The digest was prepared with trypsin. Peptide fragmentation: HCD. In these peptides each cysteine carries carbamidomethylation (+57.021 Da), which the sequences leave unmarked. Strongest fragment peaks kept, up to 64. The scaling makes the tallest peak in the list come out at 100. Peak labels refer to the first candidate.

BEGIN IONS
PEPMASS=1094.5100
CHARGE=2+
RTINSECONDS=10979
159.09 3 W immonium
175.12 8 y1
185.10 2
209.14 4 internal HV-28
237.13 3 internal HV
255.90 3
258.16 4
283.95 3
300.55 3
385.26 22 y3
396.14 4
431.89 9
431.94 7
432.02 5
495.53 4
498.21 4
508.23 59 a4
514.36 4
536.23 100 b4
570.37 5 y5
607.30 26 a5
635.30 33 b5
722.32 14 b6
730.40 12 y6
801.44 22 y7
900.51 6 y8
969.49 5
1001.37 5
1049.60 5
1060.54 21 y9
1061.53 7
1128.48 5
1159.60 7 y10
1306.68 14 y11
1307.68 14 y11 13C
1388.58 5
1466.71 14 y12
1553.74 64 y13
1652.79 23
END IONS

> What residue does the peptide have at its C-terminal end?
Arginine (R).

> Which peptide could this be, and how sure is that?
(pyro)-QTWHVSCFVCVACGKPIR, probability 99%

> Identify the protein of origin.
PDZ and LIM domain protein 5 (PDLIM5, Q96HC4), residues 496 to 513.

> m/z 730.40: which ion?
The ion y6 accounts for m/z 730.40: the last 6 residues (CGKPIR), charge 1+.

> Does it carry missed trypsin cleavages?
Zero.

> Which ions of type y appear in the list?
y1, y3, y5, y6, y7, y8, y9, y10, y11, y12 and y13.